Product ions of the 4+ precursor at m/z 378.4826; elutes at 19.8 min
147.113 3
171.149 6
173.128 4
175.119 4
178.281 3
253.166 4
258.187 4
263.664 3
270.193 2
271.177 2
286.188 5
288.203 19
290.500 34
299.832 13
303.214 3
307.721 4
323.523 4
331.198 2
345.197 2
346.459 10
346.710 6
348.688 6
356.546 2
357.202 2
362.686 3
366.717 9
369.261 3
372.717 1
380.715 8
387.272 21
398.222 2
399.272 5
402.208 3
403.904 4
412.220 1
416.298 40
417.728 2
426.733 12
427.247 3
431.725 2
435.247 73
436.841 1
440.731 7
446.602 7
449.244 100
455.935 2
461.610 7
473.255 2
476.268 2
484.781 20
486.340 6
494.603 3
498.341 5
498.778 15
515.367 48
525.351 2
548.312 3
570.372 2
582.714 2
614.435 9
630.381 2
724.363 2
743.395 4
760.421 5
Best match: GVGRRYAHVVLRK
P(correct): 99%
Modified residues: none | Error: +0.6 ppm | Backbone bonds with an ion: 8 of 12 | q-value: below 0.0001 | Precursor neutral mass: 1509.901 Da | Order not shown by the fragments: G1-R5
Fragment assignments: 147.11: y1, 303.21: y2, 416.30: y3, 515.37: y4, 258.19: y4(2+), 614.44: y5, 307.72: y5(2+), 263.66: b5(2+), 345.20: b6(2+), 760.42: b7, 380.72: b7(2+), 449.24: b8(2+), 299.83: b8(3+), 498.78: b9(2+), 548.31: b10(2+), 286.19: y2-17, 399.27: y3-17, 498.34: y4-17, 743.40: b7-17, 440.73: b8-17(2+), 270.19: internal LR, 369.26: internal VLR

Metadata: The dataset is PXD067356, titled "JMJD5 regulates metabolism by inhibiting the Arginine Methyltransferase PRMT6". The study covers Homo sapiens and Mus musculus. Experimental condition: genotype: JMJD5 wild type. Proteins were subjected to digestion with trypsin. Instrument = Orbitrap Fusion Lumos; fragmentation = HCD.